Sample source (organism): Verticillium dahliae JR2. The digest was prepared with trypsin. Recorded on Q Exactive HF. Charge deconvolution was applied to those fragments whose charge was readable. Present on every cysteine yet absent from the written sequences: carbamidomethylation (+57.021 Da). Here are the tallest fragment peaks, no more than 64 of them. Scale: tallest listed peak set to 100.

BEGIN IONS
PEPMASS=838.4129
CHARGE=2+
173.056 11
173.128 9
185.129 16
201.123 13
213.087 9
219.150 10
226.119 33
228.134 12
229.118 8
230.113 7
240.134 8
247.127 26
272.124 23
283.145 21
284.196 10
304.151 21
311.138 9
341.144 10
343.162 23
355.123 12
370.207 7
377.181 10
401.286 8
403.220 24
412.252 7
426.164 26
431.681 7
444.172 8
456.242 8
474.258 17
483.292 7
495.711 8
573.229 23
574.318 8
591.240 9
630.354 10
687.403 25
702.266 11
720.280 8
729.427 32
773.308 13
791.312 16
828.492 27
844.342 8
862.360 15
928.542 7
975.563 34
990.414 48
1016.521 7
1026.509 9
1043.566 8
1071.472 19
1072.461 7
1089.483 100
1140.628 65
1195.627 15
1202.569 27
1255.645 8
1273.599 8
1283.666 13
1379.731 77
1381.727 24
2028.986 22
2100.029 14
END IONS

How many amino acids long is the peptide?
Its length is 17 residues.

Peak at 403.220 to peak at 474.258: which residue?
The gap is 71.038, which matches alanine (A), residue mass 71.037.

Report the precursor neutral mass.
The neutral mass is 1674.811 Da, from (m/z − 1.00728) × 2.

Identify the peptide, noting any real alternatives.
EAGDAFEAAQVIAVGDL
Conf.: 99%
Runners-up: nothing close

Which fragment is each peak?
173.056: int(GD)
185.129: int(IA)
228.134: int(QV)
229.118: y2-H2O
230.113: a3
247.127: y2
272.124: int(EAA)
284.196: int(VIA)
304.151: y3
343.162: int(AVGD)
355.123: b4-H2O
370.207: int(AAQV)
403.220: y4
412.252: int(AQVI)
426.164: b5-H2O
444.172: b5
456.242: y5-H2O
474.258: y5
573.229: b6-H2O
591.240: b6
702.266: b7-H2O
720.280: b7
773.308: b8-H2O
791.312: b8
844.342: b9-H2O
862.360: b9
990.414: b10
1071.472: b11-H2O
1072.461: b11-NH3
1089.483: b11
1202.569: b12
1273.599: b13

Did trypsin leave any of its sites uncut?
Count: 0.

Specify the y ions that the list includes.
y2, y3, y4 and y5.

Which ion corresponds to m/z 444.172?
The peak at m/z 444.172 is b5: the first 5 residues (EAGDA), charge 1+.